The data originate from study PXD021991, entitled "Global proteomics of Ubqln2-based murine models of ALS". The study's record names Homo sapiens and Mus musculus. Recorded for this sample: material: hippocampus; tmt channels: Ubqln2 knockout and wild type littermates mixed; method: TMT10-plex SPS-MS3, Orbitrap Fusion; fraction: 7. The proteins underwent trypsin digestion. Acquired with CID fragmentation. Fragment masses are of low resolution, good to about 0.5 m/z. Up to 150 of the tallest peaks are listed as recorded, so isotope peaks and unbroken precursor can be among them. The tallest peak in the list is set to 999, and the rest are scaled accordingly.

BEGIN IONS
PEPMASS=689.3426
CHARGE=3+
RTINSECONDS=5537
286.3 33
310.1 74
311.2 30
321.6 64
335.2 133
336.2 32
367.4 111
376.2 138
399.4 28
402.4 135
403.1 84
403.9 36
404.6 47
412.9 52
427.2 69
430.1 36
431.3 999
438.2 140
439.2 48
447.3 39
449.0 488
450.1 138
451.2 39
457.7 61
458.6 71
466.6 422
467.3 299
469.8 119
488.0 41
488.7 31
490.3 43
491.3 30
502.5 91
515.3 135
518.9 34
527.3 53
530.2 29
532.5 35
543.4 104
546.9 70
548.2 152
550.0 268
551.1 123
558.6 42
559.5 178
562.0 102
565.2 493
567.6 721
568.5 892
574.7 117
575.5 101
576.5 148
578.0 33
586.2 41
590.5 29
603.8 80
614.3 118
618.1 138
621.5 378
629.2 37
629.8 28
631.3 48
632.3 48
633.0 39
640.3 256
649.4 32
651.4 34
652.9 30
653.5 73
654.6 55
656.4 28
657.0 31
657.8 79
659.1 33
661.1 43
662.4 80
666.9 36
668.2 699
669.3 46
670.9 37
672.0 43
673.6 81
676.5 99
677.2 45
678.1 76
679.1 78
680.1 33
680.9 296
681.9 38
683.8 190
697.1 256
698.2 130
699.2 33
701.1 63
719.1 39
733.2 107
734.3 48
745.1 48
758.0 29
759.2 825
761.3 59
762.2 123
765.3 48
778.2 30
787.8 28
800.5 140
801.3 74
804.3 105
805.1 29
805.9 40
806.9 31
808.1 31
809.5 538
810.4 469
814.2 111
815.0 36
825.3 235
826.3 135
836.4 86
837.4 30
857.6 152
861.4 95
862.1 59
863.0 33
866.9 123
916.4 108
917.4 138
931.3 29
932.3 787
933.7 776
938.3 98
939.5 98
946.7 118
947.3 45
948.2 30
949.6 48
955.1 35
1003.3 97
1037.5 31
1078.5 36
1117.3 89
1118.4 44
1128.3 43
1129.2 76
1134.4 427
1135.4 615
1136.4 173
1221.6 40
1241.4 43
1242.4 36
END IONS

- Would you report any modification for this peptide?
  Yes, this peptide has a TMT 6/10/11-plex tag on the N-terminus, carbamidomethylation on C4 and carbamidomethylation on C16.

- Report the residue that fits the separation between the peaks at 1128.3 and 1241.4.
  The gap is 113.1, which matches leucine or isoleucine (L/I), residue mass 113.1.

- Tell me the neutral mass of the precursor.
  (m/z − 1.00728) × 3 = 2065.006 Da.

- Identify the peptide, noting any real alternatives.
  [+229.1629]-SGQC[+57.0215]AAGAPVLQFTNC[+57.0215]R
Chance of being right: 99%

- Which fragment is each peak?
  449.0 is y3, 550.0 is y4, 697.1 is y5, 825.3 is y6, 938.3 is y7, 469.8 is y7^2, 1134.4 is y9, 567.6 is y9^2, 733.2 is b5, 804.3 is b6, 861.4 is b7, 932.3 is b8, 466.6 is b8^2, 515.3 is b9^2, 1128.3 is b10, 565.2 is b10^2, 1241.4 is b11, 621.5 is b11^2, 759.2 is b13^2, 809.5 is b14^2, 800.5 is b14-H2O^2, 450.1 is y3 M+1, 551.1 is y4 M+1, 698.2 is y5 M+1, 734.3 is b5 M+1, 826.3 is y6 M+1, 1242.4 is b11 M+1

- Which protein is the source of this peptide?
  N-acetylglucosamine-6-phosphate deacetylase (Amdhd2, Q8JZV7, Mus musculus), residues 3 to 19.

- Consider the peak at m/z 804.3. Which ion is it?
  Peak m/z 804.3 -> b6: the first 6 residues (SGQCAA), charge 1+.

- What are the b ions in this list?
  b5, b6, b7, b8, b9, b10, b11, b13 and b14.

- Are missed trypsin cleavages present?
  It has none.